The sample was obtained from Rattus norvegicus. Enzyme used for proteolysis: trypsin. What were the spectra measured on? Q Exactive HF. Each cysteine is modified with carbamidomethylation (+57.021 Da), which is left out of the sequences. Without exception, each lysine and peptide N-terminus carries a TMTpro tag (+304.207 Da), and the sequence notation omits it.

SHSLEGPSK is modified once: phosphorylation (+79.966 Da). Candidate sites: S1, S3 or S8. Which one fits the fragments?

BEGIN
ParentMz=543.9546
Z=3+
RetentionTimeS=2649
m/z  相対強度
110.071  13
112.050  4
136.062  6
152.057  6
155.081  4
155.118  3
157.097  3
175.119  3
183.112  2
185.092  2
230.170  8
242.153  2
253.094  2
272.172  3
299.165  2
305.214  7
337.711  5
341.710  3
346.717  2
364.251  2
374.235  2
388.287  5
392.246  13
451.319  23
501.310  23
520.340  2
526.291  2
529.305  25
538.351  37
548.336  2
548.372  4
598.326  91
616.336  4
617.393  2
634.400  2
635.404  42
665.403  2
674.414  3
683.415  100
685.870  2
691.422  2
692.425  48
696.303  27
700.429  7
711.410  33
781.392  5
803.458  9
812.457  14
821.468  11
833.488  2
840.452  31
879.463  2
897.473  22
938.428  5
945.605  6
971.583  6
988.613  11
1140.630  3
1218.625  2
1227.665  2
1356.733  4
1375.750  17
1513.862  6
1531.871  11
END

It is S3, and not S1, that fits b1 at 392.246 and b2 at 529.305. For y2 at 538.351, y3 at 635.404 and y4 at 692.425, S3 gives a match and placement on S8 gives none. It sits on S3: SHS(+79.97)LEGPSK.

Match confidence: firm, 99%
Explained peaks: H immonium (110.071), int(GP) (155.081), int(PS-CO) (157.097), int(PS) (185.092), tag ion (305.214), y4-H2O++ (337.711), y4++ (346.717), a1 (364.251), b1 (392.246), y1 (451.319), a2 (501.310), y2-H2O (520.340), b2 (529.305), y2 (538.351), b3-H3PO4 (598.326), y3-H2O (617.393), y3 (635.404), y4-H2O (674.414), y4 (692.425), b3 (696.303), b4-H3PO4 (711.410), y5-H2O (803.458), y5 (821.468), b5-H3PO4 (840.452), b6-H3PO4 (897.473), b5 (938.428), y8-H3PO4 (1140.630)